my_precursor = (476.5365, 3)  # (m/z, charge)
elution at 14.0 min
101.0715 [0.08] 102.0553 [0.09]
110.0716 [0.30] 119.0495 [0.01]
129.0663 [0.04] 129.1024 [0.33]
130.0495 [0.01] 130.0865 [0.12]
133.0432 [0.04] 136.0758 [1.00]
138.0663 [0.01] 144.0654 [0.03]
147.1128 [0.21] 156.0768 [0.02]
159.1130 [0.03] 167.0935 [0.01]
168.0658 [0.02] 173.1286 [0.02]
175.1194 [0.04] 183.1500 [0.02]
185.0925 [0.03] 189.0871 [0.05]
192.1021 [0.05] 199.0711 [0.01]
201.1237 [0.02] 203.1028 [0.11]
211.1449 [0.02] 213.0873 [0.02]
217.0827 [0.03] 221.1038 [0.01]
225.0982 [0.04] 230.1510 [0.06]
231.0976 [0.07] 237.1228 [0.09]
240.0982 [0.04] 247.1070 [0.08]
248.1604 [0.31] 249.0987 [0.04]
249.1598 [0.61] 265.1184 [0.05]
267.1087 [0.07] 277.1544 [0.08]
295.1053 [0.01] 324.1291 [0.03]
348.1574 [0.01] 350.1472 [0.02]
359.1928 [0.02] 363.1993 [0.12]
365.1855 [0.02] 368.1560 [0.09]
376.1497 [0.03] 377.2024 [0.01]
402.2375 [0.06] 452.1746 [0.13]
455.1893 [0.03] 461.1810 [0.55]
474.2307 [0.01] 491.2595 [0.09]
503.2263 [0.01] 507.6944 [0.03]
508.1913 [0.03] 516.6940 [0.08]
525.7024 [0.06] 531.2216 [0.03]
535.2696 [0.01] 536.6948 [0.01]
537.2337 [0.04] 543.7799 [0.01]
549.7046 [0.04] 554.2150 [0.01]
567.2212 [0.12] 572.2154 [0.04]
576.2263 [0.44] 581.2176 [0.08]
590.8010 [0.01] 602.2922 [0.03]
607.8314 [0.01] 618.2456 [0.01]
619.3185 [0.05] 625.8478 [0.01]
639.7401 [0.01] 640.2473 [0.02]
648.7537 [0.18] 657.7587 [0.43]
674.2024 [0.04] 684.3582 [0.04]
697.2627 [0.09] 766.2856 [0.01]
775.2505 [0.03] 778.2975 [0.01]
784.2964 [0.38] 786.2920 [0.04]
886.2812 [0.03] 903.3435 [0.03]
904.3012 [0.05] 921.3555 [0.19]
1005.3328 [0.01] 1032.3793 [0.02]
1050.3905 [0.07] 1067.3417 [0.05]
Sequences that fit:
#1 LYTEHSC[Carbamidomethyl]C[Carbamidomethyl]ETK: 0.99
Molecular formula: C58H90N16O22S2
Calculated mass: 1426.5857 Da
Error: +1.4 ppm
Protein match: Uncharacterized protein (GL50803_003538, A8BY35)
Protein's organism: Giardia intestinalis
Precursor neutral mass: 1426.588 Da
Fragment ions:
- 147.1128: y1
- 248.1604: y2
- 377.2024: y3
- 537.2337: y4
- 697.2627: y5
- 784.2964: y6
- 921.3555: y7
- 461.1810: y7++
- 1050.3905: y8
- 525.7024: y8++
- 576.2263: y9++
- 657.7587: y10++
- 277.1544: b2
- 129.1024: y1-H2O
- 130.0865: y1-NH3
- 230.1510: y2-H2O
- 359.1928: y3-H2O
- 766.2856: y6-H2O
- 903.3435: y7-H2O
- 452.1746: y7-H2O++
- 1032.3793: y8-H2O
- 516.6940: y8-H2O++
- 567.2212: y9-H2O++
- 648.7537: y10-H2O++
- 249.1598: a2
- 203.1028: internal-TE-CO
- 213.0873: internal-TE-H2O
- 225.0982: internal-HS
- 231.0976: internal-TE
- 237.1228: internal-YT-CO
- 247.1070: internal-YT-H2O
- 249.0987: internal-EH-H2O
- 265.1184: internal-YT
- 267.1087: internal-EH
- 350.1472: internal-TEH-H2O
- 368.1560: internal-TEH
- 455.1893: internal-TEHS
- 531.2216: internal-YTEH
- 102.0553: Imm-E
- 110.0716: Imm-H
- 133.0432: Imm-C(cam)
- 136.0758: Imm-Y

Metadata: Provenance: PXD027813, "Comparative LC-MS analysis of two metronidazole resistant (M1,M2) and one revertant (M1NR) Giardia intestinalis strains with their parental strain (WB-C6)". Sample: Giardia lamblia ATCC 50803. Recorded for this sample: material: trophozoite cells; medium: TYI-S-33; strain: WB-C6; genotype: parental, metronidazole sensitive. The sample was digested using trypsin. For these measurements the instrument was Q Exactive Plus and fragmentation was done by HCD.